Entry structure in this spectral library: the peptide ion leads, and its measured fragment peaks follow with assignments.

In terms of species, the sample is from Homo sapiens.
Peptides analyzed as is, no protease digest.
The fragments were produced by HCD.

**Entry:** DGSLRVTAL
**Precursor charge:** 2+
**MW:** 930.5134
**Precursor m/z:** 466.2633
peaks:
[110.071:49]
[112.076:32]
[129.103:27]
[132.102:100] = y(1)
[136.076:28]
[145.061:41] = a(2)
[157.109:27]
[159.092:24]
[173.056:33] = b(2)
[173.092:18] = int. TA
[203.139:37] = y(2)
[223.156:32]
[251.149:18]
[260.087:23] = b(3)
[377.882:36]
[381.675:22]
[406.864:18]
[423.837:15]
[424.203:37]
[440.574:18]
[440.906:37]
[441.242:34]
[441.844:59]
[457.728:19]
[483.829:24]
[529.275:58] = b(5)
[559.360:34] = y(5)
[600.345:35] = a(6)
[628.347:18] = b(6)
[672.443:32] = y(6)
[685.374:20]
[701.398:41] = a(7)
[711.377:38] = b(7)-H2O
[728.401:16]
[729.390:49] = b(7)
[754.420:20]
[759.476:55] = y(7)
[772.431:84] = a(8)
[800.420:33] = b(8)
[816.493:20] = y(8)
Estimated confidence: almost certain

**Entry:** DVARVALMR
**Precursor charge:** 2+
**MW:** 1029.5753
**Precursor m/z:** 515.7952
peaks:
[120.080:19]
[129.102:29]
[132.101:22]
[136.075:17]
[175.119:47] = y(1)
[178.263:21]
[187.108:43] = a(2)
[197.128:16]
[201.123:25]
[215.102:17] = b(2)
[215.139:64]
[233.149:28]
[243.133:25]
[333.647:25]
[394.195:42]
[458.282:100] = y(8)++
[471.298:21]
[490.281:16] = y(4)
[497.271:21]
[498.306:27]
[506.786:17] = prec-H2O++
[507.280:32] = prec-NH3++
[609.324:25]
[609.818:21]
[623.821:26]
[653.292:17]
[657.850:34]
[667.260:31]
[667.808:19]
[668.293:24]
[680.336:22]
[680.837:34]
[690.332:15]
[725.433:29] = b(7)
[728.428:21] = y(6)-NH3
[780.356:26]
[787.383:30]
[799.471:41]
[800.452:19]
[856.466:22] = b(8)
Estimated confidence: almost certain